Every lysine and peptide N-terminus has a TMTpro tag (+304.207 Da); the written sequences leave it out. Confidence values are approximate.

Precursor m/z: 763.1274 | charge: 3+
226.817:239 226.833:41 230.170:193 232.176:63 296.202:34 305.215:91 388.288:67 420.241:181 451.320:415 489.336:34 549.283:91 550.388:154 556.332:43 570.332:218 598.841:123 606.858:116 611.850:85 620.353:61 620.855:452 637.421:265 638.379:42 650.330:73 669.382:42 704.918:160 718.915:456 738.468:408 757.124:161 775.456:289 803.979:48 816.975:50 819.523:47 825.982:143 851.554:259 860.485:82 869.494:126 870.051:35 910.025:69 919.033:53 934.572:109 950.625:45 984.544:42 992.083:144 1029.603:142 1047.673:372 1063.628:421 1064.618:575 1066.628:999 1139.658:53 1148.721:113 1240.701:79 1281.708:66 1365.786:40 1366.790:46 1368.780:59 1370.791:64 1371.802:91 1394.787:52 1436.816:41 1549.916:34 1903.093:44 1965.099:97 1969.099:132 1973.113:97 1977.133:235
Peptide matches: {"DETGKTPVLTSVK": 0.99}
PTMs: only the fixed ones; Molecular formula: C83[13C]21H178N18[15N]6O31; Precursor error: -0.6 ppm; Bond coverage: 11 of 12; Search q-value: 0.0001; Precursor neutral mass: 2286.360 Da
Annotated peaks: 718.915 b_8++, 620.855 b_6++, 451.320 y_1, 738.468 y_4, 1047.673 y_7, 775.456 b_9++, 637.421 y_3, 851.554 y_5, 570.332 b_5++, 420.241 b_1, 757.124 precursor-H2O+++, 550.388 y_2, 825.982 b_10++, 869.494 b_11++, 1148.721 y_8, 934.572 y_12++, 549.283 b_2, 305.215 cleaved tag, 611.850 b_6-H2O++, 860.485 b_11-H2O++, 1240.701 b_6, 650.330 b_3, 910.025 b_12-H2O++, 919.033 b_12++, 1139.658 b_5, 816.975 b_10-H2O++, 819.523 y_10++, 950.625 y_6, 669.382 b_7++, 1436.816 b_8, 870.051 y_11++, 1549.916 b_9

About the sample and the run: Enzyme used for proteolysis: trypsin. Instrument used: Orbitrap Fusion Lumos.